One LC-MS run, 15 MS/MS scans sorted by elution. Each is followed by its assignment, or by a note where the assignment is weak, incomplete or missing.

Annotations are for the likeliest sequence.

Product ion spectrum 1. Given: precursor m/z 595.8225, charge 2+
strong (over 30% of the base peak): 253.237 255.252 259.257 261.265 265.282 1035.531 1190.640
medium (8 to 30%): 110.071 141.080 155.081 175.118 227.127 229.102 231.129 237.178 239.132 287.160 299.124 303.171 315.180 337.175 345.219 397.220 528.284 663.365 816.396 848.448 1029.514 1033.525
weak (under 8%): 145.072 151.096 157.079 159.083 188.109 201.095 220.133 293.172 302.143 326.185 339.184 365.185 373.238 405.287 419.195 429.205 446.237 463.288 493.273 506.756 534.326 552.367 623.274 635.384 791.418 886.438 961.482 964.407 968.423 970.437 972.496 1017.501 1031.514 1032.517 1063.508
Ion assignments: y1 (175.118) | y6 (528.284) | b3 (534.326) | b4 (663.365) | b6 (791.418) | b7 (848.448) | y3-NH3 (326.185) | precursor (1190.640)
Ranking:
  (+304.21)-AASEAGGPAR - low

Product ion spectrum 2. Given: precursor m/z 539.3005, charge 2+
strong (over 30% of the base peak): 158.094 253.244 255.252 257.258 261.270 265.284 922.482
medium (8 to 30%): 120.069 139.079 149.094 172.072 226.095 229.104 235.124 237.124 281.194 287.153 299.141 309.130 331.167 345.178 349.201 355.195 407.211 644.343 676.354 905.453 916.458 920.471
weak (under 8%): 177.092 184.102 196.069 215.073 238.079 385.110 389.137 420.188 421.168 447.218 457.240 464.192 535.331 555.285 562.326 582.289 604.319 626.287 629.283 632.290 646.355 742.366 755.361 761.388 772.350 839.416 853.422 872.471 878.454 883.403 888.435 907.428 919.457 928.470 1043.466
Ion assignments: y6 (644.343) | b3 (562.326) | b4 (676.354) | y1-NH3 (158.094)
Ranking:
  (+304.21)-EAGNINR - very low

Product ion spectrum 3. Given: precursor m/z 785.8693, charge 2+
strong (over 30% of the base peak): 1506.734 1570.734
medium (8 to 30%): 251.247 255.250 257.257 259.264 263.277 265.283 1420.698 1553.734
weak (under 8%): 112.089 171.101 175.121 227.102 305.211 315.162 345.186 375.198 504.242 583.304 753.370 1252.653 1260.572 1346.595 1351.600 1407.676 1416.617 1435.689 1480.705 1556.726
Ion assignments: y1 (175.121) | y3 (375.198) | y4 (504.242) | y7++ (583.304) | y8 (1252.653) | precursor (1570.734)
Ranking:
  (+42.01)-M(+15.99)ESNK(+304.21)DEAER - fairly high
Calculated monoisotopic mass: 1569.7265 Da | Precursor mass error: -1.6 ppm | From protein: DnaJ homolog subfamily B member 12 isoform X2 (Dnajb12, A0A9J7EWE0) | Order not fixed by the main ion series: M1-E2, N4-D6, A8-E9

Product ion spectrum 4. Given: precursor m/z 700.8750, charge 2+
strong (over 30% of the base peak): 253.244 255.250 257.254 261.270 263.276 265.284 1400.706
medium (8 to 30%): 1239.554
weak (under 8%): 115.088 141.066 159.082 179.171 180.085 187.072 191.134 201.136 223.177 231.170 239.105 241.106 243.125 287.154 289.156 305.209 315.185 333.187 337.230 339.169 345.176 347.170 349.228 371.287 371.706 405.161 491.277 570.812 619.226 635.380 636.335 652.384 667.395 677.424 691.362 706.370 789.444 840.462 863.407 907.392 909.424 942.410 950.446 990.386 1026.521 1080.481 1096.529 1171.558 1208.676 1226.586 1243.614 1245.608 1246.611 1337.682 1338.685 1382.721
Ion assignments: y3 (667.395) | b2 (491.277) | b5 (863.407) | b6 (950.446)
Ranking:
  (+304.21)-ADNEESK(+304.21) - low

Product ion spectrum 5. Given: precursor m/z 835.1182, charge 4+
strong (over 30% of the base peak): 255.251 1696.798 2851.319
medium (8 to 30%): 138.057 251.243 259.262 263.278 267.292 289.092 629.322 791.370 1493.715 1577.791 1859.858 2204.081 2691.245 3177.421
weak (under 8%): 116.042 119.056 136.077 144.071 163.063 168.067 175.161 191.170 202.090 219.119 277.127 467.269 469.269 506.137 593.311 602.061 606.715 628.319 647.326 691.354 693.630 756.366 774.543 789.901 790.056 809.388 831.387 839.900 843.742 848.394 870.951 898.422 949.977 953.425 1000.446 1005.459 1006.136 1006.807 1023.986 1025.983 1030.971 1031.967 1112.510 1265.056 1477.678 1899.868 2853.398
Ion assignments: none
Ranking: none found

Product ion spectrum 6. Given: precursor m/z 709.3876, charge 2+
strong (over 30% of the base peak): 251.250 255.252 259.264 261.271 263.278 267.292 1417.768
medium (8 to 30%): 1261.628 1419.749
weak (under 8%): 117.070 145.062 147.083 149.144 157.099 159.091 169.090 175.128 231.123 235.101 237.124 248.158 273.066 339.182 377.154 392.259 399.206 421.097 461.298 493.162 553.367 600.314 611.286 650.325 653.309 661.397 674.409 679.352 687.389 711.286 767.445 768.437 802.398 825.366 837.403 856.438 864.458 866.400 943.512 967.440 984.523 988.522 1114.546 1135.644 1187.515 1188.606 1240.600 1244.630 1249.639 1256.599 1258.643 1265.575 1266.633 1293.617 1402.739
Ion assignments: y4 (768.437) | y6 (984.523) | b3 (650.325) | b5 (866.400) | b6 (967.440)
Ranking:
  (+304.21)-ETDSETK(+304.21) - very low

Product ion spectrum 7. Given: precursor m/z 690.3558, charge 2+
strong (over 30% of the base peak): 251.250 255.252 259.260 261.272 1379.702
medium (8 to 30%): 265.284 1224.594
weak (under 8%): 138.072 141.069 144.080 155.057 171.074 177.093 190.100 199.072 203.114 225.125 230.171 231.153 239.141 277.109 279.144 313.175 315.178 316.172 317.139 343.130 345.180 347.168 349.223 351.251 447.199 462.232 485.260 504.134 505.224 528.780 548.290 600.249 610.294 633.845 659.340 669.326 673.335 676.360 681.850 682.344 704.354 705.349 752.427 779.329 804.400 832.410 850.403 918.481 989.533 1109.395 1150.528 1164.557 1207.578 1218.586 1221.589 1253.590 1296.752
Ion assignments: none
Ranking: unknown

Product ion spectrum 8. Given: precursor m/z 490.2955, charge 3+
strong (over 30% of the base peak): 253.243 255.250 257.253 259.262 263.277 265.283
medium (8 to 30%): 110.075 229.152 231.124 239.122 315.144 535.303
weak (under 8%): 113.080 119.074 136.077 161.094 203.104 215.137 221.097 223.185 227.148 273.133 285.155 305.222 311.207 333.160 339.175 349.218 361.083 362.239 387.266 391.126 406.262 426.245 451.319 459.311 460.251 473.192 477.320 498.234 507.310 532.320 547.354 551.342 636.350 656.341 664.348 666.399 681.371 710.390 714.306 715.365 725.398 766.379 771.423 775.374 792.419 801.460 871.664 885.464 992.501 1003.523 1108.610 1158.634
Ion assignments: none
Ranking: no reliable match

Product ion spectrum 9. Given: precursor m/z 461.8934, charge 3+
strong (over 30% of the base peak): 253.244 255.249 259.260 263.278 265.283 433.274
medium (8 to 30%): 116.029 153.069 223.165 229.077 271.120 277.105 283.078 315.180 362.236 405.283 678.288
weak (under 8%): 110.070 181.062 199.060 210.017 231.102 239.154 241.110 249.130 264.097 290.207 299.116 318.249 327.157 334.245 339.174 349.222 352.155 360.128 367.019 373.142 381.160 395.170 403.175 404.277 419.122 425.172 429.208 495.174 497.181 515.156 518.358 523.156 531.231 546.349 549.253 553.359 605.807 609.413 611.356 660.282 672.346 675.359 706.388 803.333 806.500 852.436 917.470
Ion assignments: none
Ranking: no reliable match

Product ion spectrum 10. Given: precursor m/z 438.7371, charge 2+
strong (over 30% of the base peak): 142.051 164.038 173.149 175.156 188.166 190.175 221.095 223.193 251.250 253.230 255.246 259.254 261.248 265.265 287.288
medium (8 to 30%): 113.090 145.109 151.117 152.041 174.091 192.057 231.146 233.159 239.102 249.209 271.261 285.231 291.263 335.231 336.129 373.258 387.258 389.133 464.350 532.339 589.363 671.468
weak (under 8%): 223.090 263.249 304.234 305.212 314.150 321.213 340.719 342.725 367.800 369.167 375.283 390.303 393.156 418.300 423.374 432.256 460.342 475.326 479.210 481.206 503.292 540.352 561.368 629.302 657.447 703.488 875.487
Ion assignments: none
Ranking: not identified

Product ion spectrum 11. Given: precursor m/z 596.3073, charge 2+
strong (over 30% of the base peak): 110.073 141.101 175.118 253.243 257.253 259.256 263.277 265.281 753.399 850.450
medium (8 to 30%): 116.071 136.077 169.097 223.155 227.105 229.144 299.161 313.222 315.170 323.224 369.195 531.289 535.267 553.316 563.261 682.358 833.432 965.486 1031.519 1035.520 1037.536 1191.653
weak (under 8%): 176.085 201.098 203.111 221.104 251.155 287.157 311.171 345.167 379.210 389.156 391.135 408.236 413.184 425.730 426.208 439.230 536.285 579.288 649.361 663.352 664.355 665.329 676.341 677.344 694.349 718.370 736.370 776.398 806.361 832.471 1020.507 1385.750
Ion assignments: y1 (175.118) | y4 (553.316) | y5 (682.358) | y6 (753.399) | y7 (850.450) | y7++ (425.730) | y8 (965.486) | y3-NH3 (408.236) | y4-NH3 (536.285) | y5-H2O (664.355) | y5-NH3 (665.329) | y6-NH3 (736.370) | y7-NH3 (833.432) | int QHL (379.210) | int PAEQHL (676.341) | Imm-H (110.073)
Ranking:
  (+42.01)-ALDPAEQHLR - fairly high
Calculated monoisotopic mass: 1190.6044 Da | Precursor mass error: -3.6 ppm | From protein: COX assembly mitochondrial protein (A0A8C2LP65) | Order not fixed by the main ion series: A1-L2, Q7-L9

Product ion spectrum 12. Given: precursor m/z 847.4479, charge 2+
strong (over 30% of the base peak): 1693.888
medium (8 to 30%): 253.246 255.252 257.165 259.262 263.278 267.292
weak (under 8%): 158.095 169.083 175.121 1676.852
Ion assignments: y1 (175.121) | y1-NH3 (158.095) | y2-NH3 (257.165) | precursor (1693.888)
Ranking:
  (+304.21)-DGQC(+57.02)SLVVEQVR - low

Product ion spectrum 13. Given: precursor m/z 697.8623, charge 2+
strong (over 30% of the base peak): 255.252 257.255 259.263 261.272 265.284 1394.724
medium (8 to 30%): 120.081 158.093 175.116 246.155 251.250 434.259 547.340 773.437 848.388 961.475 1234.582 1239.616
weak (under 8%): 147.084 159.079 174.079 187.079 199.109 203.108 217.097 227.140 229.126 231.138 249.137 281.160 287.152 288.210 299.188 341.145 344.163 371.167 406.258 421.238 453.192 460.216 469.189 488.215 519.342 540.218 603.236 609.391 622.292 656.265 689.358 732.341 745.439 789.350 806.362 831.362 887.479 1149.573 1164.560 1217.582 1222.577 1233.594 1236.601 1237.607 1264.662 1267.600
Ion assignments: none
Ranking: none found

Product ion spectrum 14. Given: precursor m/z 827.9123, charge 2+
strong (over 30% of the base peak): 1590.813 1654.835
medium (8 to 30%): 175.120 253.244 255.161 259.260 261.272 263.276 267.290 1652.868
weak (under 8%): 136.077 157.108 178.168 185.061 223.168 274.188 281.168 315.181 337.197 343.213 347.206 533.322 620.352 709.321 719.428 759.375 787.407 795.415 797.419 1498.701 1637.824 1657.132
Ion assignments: y1 (175.120) | y2 (274.188) | y7 (759.375) | b2 (533.322) | y1-H2O (157.108) | a3 (620.352)
Ranking:
  (+304.21)-IDDM(+15.99)TAAPMDVR - fairly high
  (+304.21)-IDDMTAAPM(+15.99)DVR - very low
Calculated monoisotopic mass: 1653.8027 Da | Precursor mass error: +4.4 ppm | Order not fixed by the main ion series: I1-D2, D3-T5, A6-D10

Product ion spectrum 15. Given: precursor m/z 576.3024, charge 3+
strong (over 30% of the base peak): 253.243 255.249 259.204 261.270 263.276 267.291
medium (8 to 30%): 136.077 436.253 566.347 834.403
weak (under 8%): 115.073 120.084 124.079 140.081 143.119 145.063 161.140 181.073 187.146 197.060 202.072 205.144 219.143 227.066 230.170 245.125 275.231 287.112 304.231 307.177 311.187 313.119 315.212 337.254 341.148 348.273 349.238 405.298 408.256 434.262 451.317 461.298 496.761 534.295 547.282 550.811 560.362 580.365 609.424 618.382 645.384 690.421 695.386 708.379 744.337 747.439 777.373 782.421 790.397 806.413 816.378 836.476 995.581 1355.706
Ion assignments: none
Ranking: none found

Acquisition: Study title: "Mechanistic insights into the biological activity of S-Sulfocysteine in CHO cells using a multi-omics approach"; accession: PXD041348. Sampled organism(s): Cricetulus griseus. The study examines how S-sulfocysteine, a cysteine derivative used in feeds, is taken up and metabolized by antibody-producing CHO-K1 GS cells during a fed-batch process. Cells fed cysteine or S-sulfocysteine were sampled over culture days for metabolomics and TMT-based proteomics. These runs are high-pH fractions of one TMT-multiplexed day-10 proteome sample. Peptides were generated by digestion with trypsin. Measured on timsTOF Pro.